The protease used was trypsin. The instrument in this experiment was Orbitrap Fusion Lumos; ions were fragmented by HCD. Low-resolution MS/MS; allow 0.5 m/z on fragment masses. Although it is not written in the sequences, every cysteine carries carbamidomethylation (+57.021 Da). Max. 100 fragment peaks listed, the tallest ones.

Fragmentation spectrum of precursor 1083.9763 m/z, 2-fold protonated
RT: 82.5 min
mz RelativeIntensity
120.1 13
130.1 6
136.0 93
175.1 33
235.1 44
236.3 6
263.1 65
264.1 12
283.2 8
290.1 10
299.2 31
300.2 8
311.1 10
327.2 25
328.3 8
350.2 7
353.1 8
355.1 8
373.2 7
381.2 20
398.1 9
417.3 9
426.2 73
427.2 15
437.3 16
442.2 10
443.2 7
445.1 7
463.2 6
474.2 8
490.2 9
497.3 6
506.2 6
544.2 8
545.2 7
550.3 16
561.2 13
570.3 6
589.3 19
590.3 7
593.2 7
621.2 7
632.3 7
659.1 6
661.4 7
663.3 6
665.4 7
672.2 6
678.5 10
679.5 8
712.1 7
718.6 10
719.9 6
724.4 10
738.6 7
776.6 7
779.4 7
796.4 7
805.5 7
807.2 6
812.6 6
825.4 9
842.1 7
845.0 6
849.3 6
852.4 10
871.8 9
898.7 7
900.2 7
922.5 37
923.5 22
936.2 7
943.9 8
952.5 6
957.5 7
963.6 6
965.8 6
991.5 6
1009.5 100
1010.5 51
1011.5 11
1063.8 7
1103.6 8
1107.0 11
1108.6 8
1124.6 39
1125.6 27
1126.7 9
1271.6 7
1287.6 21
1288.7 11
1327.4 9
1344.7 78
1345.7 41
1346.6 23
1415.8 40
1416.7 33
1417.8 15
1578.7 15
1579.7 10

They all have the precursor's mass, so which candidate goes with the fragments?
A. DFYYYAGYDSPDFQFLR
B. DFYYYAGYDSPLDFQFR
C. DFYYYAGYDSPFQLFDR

The answer is C.

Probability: 0.99
Peak assignments: 1009.5: y8, 136.0: immonium Y, 1344.7: y11, 426.2: b3, 263.1: b2, 1010.5: y8+i, 235.1: a2, 1345.7: y11+i, 1415.8: y12, 1124.6: y9, 922.5: y7, 175.1: y1, 1416.7: y12+i, 1125.6: y9+i, 923.5: y7+i, 1287.6: y10, 589.3: b4, 437.3: y3, 550.3: y4, 1578.7: y13, 427.2: b3+i, 120.1: immonium F, 561.2: a4, 1288.7: y10+i, 678.5: y5, 852.4: a7, 290.1: y2, 724.4: a5, 1579.7: y13+i, 825.4: y6, 398.1: a3, 590.3: b4+i, 661.4: y5-NH3, 991.5: y8-H2O